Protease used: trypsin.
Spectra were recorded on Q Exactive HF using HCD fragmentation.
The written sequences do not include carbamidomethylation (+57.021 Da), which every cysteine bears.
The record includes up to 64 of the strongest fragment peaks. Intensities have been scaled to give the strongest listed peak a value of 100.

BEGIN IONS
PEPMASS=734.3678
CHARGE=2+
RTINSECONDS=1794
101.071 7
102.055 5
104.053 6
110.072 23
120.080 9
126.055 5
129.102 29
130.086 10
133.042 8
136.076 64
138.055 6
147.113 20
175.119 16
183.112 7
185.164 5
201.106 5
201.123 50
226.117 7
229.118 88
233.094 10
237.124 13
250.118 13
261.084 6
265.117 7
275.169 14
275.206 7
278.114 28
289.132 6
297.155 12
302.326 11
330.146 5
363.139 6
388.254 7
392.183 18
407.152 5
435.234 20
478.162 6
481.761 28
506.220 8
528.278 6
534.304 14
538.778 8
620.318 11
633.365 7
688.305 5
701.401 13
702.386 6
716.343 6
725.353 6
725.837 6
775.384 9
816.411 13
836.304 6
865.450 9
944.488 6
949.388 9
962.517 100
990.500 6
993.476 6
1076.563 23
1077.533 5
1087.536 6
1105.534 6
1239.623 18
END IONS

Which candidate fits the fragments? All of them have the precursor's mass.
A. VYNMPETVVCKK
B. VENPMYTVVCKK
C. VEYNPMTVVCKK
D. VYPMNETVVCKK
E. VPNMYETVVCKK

C, namely VEYNPMTVVCKK. Matched b and y fragment ions: 5 for A, 8 for B, 15 for C, 5 for D and 5 for E.

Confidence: 0.99
Peak identities:
- imm E, 102.055
- imm M, 104.053
- y1-H2O, 129.102
- y1-NH3, 130.086
- imm C(cam), 133.042
- imm Y, 136.076
- y1, 147.113
- a2, 201.123
- b2, 229.118
- int. MT, 233.094
- int. YN-CO, 250.118
- y2, 275.206
- int. YN, 278.114
- int. CK, 289.132
- int. PMT, 330.146
- b3, 392.183
- y3, 435.234
- y8²⁺, 481.761
- b4, 506.220
- y4, 534.304
- y9²⁺, 538.778
- y10²⁺, 620.318
- y5, 633.365
- prec-H2O²⁺, 725.353
- y7, 865.450
- y8-H2O, 944.488
- y8, 962.517
- y9, 1076.563
- y10, 1239.623